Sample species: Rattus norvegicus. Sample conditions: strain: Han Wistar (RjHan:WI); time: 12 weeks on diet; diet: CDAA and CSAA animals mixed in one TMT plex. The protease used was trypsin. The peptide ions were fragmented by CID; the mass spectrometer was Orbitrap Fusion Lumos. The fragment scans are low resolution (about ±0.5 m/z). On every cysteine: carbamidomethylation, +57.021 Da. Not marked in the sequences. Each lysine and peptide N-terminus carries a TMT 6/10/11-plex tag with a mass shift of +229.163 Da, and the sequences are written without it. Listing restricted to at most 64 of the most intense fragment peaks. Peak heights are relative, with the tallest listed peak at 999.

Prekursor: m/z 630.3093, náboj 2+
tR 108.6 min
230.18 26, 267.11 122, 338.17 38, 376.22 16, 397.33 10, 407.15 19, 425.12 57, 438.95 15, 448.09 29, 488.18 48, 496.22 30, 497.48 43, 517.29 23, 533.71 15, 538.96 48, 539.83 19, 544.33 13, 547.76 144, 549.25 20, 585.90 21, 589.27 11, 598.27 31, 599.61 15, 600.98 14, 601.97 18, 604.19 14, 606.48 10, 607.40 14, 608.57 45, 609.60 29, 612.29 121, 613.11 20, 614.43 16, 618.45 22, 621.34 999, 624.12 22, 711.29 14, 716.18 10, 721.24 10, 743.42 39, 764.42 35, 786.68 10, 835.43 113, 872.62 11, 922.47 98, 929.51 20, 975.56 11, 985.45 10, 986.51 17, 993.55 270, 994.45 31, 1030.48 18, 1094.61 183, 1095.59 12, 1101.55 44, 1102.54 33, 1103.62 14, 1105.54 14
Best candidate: AFTSQASATM(ox)
Conf.: 99%
Chemical formula: C50[13C]4H87N12[15N]O19S
Calculated monoisotopic mass: 1258.6066 Da
Intensity explained: 63%
Backbone bonds with an ion: 5 of 9
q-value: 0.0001
Source protein: Fumarylacetoacetase (Fah, P25093)
Position in protein: 106-115
Species: Rattus norvegicus
Termini: one end was not made by the enzyme
Residues whose order the peaks leave open: A1-Q5
What each peak is:
621.34: parent-H2O²⁺
993.55: b(8)
1094.61: b(9)
267.11: y(2)
835.43: b(6)
922.47: b(7)
425.12: y(4)
338.17: y(3)
764.42: b(5)
994.45: b(8) iso1
496.22: y(5)
618.45: b(4)-H2O
1095.59: b(9) iso1